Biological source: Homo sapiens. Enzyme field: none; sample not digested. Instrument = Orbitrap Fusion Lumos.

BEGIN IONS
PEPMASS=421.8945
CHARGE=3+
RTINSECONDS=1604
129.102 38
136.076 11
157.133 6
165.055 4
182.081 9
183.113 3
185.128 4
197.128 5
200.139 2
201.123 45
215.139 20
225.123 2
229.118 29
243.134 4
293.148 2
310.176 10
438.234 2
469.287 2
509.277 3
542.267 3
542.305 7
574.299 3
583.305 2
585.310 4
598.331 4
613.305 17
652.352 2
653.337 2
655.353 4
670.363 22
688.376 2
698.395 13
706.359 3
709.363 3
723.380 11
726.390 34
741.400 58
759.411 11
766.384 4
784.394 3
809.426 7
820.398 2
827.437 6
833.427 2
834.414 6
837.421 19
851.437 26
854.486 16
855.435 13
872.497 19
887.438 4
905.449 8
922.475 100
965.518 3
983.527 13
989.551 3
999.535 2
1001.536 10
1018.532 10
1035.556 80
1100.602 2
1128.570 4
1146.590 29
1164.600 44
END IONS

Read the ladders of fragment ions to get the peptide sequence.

From precursor m/z 421.8945 and charge 3+, the neutral mass comes to 1262.662 Da.

From a start of water plus a proton (19.018), the y ions read from the C-terminal end:
y1 182.081: +163.063 = Y
y2 310.176: +128.095 = K
y(n) 438.234: +128.058 = a gap consistent with Q, or A + G
y(n) 723.380: +285.146 = a gap consistent with E + R, or V + W
y(n) 851.437: +128.057 = Q
y(n) 922.475: +71.038 = A
y(n) 1035.556: +113.081 = L/I
y(n) 1164.600: +129.044 = E
Between the last y ion and the whole peptide (MH+): 99.07 = V

So far the sequence reads VELAQ{285.146}{128.058}KY, with masses in place of the unread parts. I and L are not distinguished.

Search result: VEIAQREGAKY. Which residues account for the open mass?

RE accounts for the 285.146 gap (calc. 285.144).
GA accounts for the 128.058 gap (calc. 128.059).
The peptide's calculated mass is 1262.662 Da.

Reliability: 0.99
Peak identities: 182.081 = y1 +Y, 310.176 = y2 +K, 438.234 = y4 +GA, 723.380 = y6 +RE, 851.437 = y7 +Q, 922.475 = y8 +A, 1035.556 = y9 +I, 1164.600 = y10 +E, 229.118 = b2 +VE, 293.148 = y2-NH3, 833.427 = y7-H2O, 834.414 = y7-NH3, 905.449 = y8-NH3, 1018.532 = y9-NH3, 509.277 = y9-H2O++, 1146.590 = y10-H2O, 201.123 = a2, 157.133 = internal IA-CO, 185.128 = internal IA, 200.139 = internal AK, 215.139 = internal EI-CO, 225.123 = internal EI-H2O, 243.134 = internal EI, 469.287 = internal IAQR, 136.076 = imm(Y)